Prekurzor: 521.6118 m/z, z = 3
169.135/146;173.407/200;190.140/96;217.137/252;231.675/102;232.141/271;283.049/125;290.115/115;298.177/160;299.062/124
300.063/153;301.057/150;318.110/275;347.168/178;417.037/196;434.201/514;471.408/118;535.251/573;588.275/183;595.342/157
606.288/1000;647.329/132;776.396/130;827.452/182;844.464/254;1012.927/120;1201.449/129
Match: IMTTLLNGLATSN[Deamidated]GR - near certain
Modifications: deamidation on N13 | Molecular formula: C65H115N19O23S | Mass error: +0.1 ppm | Explained intensity: 56% | Taxon: Ferrimicrobium acidiphilum
Assignments:
217.137,a2
232.141,y2
347.168,y3
434.201,y4
535.251,y5
588.275,y6-H2O
606.288,y6
776.396,y8
844.464,b8

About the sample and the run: The origin of the sample is Ferrimicrobium acidiphilum DSM 19497. Conditions of this sample: strain: DSM 19497; material: cells. Protease used: trypsin. Spectra were acquired by HCD fragmentation; the instrument was Orbitrap Fusion.